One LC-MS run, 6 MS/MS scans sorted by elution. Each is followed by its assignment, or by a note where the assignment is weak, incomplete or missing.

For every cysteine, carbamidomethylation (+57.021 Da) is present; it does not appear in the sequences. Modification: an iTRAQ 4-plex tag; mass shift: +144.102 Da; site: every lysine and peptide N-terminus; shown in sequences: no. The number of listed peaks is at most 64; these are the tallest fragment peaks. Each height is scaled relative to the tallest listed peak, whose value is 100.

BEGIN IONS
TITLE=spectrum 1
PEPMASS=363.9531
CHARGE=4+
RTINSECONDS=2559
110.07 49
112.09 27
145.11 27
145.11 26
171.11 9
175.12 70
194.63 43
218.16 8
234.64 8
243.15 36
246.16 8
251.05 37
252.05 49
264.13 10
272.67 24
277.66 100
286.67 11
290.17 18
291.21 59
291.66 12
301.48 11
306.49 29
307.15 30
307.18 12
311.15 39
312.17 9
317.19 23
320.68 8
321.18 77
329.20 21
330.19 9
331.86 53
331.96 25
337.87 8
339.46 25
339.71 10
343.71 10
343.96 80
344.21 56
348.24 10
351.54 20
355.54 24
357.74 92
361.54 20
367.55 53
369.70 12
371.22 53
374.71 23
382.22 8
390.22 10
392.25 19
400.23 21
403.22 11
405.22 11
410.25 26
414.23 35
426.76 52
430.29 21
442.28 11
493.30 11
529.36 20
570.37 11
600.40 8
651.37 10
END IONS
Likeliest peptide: SRPSS[Phospho]PAVRK
Conf.: 0.80
Lower-ranked matches: SRPS[Phospho]SPAVRK - 0.20
Fragment ions for the leading candidate: y1+ (291.21), y5++ (357.74), b2++ (194.63), b3++ (243.15), b4++ (286.67), y2-NH3+ (430.29), y3-NH3+ (529.36), y4-NH3+ (600.40), y6-H3PO4++ (392.25), b2-NH3+ (371.22), b3-NH3++ (234.64), b4-H2O++ (277.66), b5-H3PO4++ (321.18), b6-H3PO4++ (369.70), b7-H3PO4++ (405.22), p-H3PO4++++ (339.46), imm R-NH3 (112.09), cleaved tag (145.11), p-H3PO4++++ M+1 (339.71)

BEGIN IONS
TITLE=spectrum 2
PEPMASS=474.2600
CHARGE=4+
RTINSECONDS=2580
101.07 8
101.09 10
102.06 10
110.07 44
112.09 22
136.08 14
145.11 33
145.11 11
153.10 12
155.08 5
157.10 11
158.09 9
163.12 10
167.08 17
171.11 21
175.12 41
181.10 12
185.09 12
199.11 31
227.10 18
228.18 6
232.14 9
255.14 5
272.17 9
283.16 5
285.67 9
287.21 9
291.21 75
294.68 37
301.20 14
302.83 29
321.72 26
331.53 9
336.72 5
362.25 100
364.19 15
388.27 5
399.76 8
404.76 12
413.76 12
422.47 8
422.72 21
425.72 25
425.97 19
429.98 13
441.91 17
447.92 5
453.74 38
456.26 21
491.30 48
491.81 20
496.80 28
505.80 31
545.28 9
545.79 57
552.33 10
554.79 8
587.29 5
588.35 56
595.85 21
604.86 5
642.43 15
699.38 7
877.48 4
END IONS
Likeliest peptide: KRS[Phospho]PSPSPTPEAK
Conf.: 0.95
Lower-ranked matches: none found
Fragment ions: y1+ (291.21), y2+ (362.25), y3+ (491.30), y4+ (588.35), y4++ (294.68), b2++ (287.21), b7++ (554.79), y4-H2O++ (285.67), b3-H3PO4+ (642.43), b3-H3PO4++ (321.72), b5-H3PO4++ (413.76), b5-H2O++ (453.74), b7-H3PO4++ (505.80), b7-H2O++ (545.79), b9-H3PO4++ (604.86), int. PS-CO (157.10), int. PS-H2O (167.08), int. PT-CO (171.11), int. PT-H2O (181.10), int. PS (185.09), int. PT (199.11), int. PE (227.10), imm E (102.06), imm R-NH3 (112.09), cleaved tag (145.11)

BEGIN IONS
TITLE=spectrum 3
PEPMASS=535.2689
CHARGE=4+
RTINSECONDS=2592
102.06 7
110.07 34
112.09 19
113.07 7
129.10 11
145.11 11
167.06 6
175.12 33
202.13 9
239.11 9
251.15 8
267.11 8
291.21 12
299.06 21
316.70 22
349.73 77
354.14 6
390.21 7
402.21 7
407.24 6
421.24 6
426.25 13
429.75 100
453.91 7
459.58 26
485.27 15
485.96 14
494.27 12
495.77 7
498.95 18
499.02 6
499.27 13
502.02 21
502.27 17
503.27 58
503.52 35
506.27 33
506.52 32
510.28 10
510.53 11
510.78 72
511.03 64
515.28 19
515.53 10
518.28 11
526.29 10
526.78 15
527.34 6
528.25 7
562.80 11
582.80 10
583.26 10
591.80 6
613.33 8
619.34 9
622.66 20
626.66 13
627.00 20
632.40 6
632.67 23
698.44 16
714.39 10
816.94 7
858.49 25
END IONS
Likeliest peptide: GSTS[Phospho]STRLHEPEKNAR
Conf.: 0.40
Lower-ranked matches: GSTSS[Phospho]TRLHEPEKNAR - 0.40; GSTSST[Phospho]RLHEPEKNAR - 0.15
Fragment ions for the leading candidate: y1+ (175.12), y4+ (632.40), y4++ (316.70), y6+ (858.49), y6++ (429.75), y7++ (494.27), y8++ (562.80), y9++ (619.34), y11+++ (498.95), b1+ (202.13), b3+ (390.21), y6-NH3++ (421.24), y7-H2O++ (485.27), b7-H3PO4++ (402.21), b10-H3PO4++ (591.80), p-H3PO4++++ (510.78), imm E (102.06), imm H (110.07), imm R-NH3 (112.09), cleaved tag (145.11), p-H3PO4++++ M+1 (511.03)

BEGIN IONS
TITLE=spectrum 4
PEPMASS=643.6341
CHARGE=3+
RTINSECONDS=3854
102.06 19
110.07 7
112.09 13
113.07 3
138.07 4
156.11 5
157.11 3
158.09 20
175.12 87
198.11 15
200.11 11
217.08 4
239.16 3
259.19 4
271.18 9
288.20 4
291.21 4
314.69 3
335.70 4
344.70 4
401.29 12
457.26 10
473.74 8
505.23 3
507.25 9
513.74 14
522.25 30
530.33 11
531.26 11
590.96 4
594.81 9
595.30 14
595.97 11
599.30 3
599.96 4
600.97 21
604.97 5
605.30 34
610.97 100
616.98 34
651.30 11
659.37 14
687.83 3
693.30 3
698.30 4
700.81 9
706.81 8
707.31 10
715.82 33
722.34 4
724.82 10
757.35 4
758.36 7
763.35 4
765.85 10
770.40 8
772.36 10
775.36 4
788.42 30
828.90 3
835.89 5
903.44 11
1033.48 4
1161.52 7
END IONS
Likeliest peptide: RSS[Phospho]GREEDEEELLR
Conf.: 0.75
Lower-ranked matches: RS[Phospho]SGREEDEEELLR - 0.25
Fragment ions for the leading candidate: y1+ (175.12), y2+ (288.20), y3+ (401.29), y4+ (530.33), y5+ (659.37), y6+ (788.42), y7+ (903.44), y9+ (1161.52), y11++ (687.83), y1-H2O+ (157.11), y1-NH3+ (158.09), y2-NH3+ (271.18), y6-H2O+ (770.40), y12-H3PO4++ (722.34), y13-H3PO4++ (765.85), b3-H3PO4+ (457.26), b5-H3PO4++ (335.70), b8-H3PO4++ (522.25), b10-H3PO4++ (651.30), b11-H3PO4++ (715.82), b12-H3PO4++ (772.36), b13-H3PO4++ (828.90), p-H3PO4+++ (610.97), imm E (102.06), imm R-NH3 (112.09)

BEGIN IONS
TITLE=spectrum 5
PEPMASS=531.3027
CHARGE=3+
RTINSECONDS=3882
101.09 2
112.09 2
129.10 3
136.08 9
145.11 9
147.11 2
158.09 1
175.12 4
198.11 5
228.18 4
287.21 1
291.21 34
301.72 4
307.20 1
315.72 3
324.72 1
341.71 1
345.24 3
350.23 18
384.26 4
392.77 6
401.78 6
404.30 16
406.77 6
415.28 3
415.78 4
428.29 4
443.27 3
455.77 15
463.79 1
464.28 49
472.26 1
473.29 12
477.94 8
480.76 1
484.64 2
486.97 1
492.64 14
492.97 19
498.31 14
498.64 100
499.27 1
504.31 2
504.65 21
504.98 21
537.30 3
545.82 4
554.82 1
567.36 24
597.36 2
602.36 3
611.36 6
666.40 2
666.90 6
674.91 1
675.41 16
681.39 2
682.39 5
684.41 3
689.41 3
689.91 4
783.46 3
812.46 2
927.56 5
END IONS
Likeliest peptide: RKGS[Phospho]LDYLK
Conf.: 0.99
Lower-ranked matches: none found
Fragment ions: y1+ (291.21), y2+ (404.30), y3+ (567.36), y4+ (682.39), b2++ (287.21), b3++ (315.72), y8-H3PO4++ (597.36), b3-NH3++ (307.20), b4-H3PO4++ (350.23), b5-H3PO4++ (406.77), b6-H3PO4+ (927.56), b6-H3PO4++ (464.28), b7-H3PO4++ (545.82), b8-H3PO4++ (602.36), p-H3PO4+++ (498.64), imm R-NH3 (112.09), imm Y (136.08), cleaved tag (145.11)

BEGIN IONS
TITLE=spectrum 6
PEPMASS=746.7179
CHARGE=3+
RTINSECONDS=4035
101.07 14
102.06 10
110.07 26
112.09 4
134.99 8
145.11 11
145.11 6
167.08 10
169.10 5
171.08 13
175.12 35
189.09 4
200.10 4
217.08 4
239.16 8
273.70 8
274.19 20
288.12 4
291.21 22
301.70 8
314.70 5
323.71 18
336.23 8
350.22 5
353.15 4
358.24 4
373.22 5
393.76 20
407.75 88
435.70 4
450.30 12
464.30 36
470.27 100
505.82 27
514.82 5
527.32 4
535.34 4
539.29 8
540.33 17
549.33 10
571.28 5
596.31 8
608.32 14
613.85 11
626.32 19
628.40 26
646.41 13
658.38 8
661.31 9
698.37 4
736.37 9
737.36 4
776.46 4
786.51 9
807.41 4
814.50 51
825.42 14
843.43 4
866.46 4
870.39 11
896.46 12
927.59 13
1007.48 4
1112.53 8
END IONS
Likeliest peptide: AKGTPALTSEAAQSS[Phospho]PPTR
Conf.: 0.95
Lower-ranked matches: none found
Fragment ions: y1+ (175.12), y3+ (373.22), y4+ (470.27), b4+ (646.41), b4++ (323.71), b6+ (814.50), b6++ (407.75), b7+ (927.59), b7++ (464.30), b8++ (514.82), b11++ (658.38), y5-H3PO4+ (539.29), y6-H3PO4+ (626.32), y8-H3PO4+ (825.42), y9-H3PO4+ (896.46), y11-H3PO4+ (1112.53), b4-H2O+ (628.40), b4-H2O++ (314.70), b8-H2O++ (505.82), b9-H2O++ (549.33), b10-H2O++ (613.85), a6+ (786.51), int. PA (169.10), int. TS-H2O (171.08), int. TS (189.09), int. AQ (200.10), int. SE (217.08), int. SEA (288.12), imm Q (101.07), imm E (102.06), imm R-NH3 (112.09), cleaved tag (145.11)

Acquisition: Organism of origin: Mus musculus. The study asks how type I interferon (IFN-α) changes protein phosphorylation in the brain. Primary mouse microglia and astrocytes were treated with IFN-α for 0, 5, 15 and 30 min, and cerebella of transgenic GIFN39 mice with brain-targeted IFN-α production were compared with wild-type mice. Conditions were multiplexed with isobaric labels, and peptides were split into phospho-enriched and non-phosphorylated populations with HILIC fractionation. Experimental condition: material: primary astrocytes; extract: singly phosphorylated peptides; fraction: 2. Peptides were produced with trypsin as the protease. Data were collected on Q Exactive.